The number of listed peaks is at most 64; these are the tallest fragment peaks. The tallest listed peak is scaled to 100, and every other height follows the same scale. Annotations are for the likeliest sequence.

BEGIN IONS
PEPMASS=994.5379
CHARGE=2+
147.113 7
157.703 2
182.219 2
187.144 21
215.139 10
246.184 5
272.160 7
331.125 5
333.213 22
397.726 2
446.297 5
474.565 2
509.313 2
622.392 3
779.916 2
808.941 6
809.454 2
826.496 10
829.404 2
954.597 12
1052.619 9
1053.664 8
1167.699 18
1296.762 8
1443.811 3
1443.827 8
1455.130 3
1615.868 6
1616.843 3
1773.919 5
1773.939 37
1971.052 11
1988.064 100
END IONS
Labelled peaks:
- y1, 147.113
- y2, 246.184
- y3, 333.213
- y4, 446.297
- y8, 826.496
- y9, 954.597
- y10, 1053.664
- y11, 1167.699
- y12, 1296.762
- y13, 1443.827
- y15, 1615.868
- y17, 1773.939
- b2, 215.139
- b3, 272.160
- a2, 187.144
- p, 1988.064
- internal GTGD, 331.125
Likeliest peptide: TLGTGDFENVKD(-18.01)GLLISVK
Probability correct: 80%
Neutral mass: 1987.061 Da

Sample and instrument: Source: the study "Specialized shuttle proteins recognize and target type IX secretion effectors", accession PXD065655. This one is from Flavobacterium johnsoniae. Experimental condition: strain: CJ1827 (streptomycin-resistant derivative of ATCC 17061); material: cell lysate; medium: Casitone Yeast Extract (CYE); extract: anti-GFP co-immunoprecipitation after DSSO cross-linking. The protease used was trypsin. Spectra from Q Exactive Plus. The peak lists were processed by MaxQuant, which moves fragments of known charge to their 1+ m/z.